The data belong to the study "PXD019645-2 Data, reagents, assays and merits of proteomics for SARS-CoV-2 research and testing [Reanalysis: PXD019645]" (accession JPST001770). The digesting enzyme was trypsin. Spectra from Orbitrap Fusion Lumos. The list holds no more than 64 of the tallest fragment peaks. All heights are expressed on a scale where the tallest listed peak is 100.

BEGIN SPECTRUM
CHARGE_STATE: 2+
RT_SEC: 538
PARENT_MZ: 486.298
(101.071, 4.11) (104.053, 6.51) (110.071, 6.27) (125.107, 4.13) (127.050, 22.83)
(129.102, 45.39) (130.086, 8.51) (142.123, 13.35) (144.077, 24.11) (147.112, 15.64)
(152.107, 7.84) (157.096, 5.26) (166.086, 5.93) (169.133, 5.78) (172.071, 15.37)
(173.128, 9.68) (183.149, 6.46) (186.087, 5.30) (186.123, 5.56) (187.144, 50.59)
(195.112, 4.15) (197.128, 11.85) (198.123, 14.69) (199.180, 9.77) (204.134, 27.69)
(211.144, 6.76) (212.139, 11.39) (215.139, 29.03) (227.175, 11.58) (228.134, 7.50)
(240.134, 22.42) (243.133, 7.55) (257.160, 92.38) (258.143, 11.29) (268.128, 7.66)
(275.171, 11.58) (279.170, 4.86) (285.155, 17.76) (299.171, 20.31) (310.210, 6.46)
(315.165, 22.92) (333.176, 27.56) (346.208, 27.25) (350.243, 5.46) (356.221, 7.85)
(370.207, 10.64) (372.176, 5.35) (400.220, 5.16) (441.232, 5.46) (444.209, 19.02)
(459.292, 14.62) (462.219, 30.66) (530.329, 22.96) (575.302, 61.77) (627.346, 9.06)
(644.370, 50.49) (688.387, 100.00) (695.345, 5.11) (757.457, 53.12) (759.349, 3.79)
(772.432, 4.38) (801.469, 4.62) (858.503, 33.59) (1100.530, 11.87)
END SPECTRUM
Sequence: LTINALAQK (firm, 99%)
PTMs: none
Molecular formula: C43H78N12O13
Calculated mass: 970.5811 Da
Backbone bonds with an ion: 8 of 8
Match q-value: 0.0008
Precursor neutral mass: 970.581 Da
Residues the ladder does not order: none
Explained peaks: 257.160 [y2-H2O], 757.457 [y7], 187.144 [a2], 644.370 [y6], 129.102 [y1-H2O], 858.503 [y8], 215.139 [b2], 346.208 [y3], 530.329 [y5], 299.171 [int(INA)], 147.112 [y1], 459.292 [y4], 197.128 [b2-H2O], 275.171 [y2], 258.143 [y2-NH3], 370.207 [int(NALA)], 627.346 [y6-NH3], 130.086 [y1-NH3], 310.210 [b3-H2O], 400.220 [int(TINA)], 101.071 [immonium Q]